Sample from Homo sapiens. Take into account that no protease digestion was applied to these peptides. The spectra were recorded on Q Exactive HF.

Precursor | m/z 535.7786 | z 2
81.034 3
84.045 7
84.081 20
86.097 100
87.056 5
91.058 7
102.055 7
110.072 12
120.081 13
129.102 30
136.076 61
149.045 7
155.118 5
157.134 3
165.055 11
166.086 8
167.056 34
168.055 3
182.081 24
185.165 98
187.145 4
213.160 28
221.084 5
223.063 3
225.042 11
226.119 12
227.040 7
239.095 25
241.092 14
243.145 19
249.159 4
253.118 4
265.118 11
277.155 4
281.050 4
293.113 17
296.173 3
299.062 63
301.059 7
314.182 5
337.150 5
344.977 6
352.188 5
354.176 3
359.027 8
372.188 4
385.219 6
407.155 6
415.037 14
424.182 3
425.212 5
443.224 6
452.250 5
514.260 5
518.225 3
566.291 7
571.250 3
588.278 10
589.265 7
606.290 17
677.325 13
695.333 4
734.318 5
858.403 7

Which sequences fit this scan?
1. VLYENKAAY (prob. 0.99)

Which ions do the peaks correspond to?
84.045  immonium E-H2O
84.081  immonium K-NH3
86.097  immonium L/I
87.056  immonium N
102.055  immonium E
136.076  immonium Y
182.081  y1
185.165  a2
213.160  b2
243.145  int NK
249.159  int LY-CO
253.118  y2
265.118  int YE-CO
277.155  int LY
293.113  int YE
314.182  int NKA
354.176  int ENK-H2O
372.188  int ENK
385.219  int NKAA
407.155  int YEN
443.224  int ENKA
452.250  y4
566.291  y5
677.325  y6-H2O
695.333  y6
858.403  y7

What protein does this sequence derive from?
Protein Niban 2 (NIBAN2, Q96TA1), residues 99 to 107.

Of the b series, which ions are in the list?
b2.

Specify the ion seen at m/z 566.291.
m/z 566.291, ion y5, the last 5 residues (NKAAY), charge 1+.

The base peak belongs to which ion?
The peak at m/z 86.097 comes from immonium L/I, that is, the immonium ion of leucine or isoleucine.